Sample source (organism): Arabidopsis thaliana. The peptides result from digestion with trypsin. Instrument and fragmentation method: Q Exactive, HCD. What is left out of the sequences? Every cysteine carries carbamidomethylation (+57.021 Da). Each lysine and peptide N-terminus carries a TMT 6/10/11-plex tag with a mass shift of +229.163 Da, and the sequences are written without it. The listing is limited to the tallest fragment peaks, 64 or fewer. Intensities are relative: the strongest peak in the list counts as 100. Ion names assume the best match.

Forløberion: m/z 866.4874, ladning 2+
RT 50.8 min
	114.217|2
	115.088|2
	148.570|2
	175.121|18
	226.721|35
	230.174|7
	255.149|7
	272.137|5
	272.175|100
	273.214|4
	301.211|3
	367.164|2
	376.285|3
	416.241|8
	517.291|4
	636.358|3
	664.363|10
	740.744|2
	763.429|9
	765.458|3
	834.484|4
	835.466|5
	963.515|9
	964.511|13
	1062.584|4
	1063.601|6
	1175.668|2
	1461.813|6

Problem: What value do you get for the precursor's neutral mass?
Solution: 1730.960 Da, the result of (m/z minus 1.00728) times 2.

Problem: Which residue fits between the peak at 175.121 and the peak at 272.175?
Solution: The two peaks differ by 97.054; this matches proline (P), residue mass 97.053.

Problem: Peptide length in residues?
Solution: A total of 14 residues.

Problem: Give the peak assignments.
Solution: y1 +R (175.121); y2 +P (272.175); b1 +A (301.211); b2 +N(deam) (416.241); b3 +T (517.291); b4 +F (664.363); b5 +V (763.429); b7 +AE (963.515); b8 +V (1062.584); b9 +L (1175.668); y2-NH3 (255.149); a1 (273.214); a4 (636.358); intact tag (230.174)

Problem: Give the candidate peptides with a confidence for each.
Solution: AN(deam)TFVAEVLGLDPR
Posterior probability: 0.99
Close rivals: none close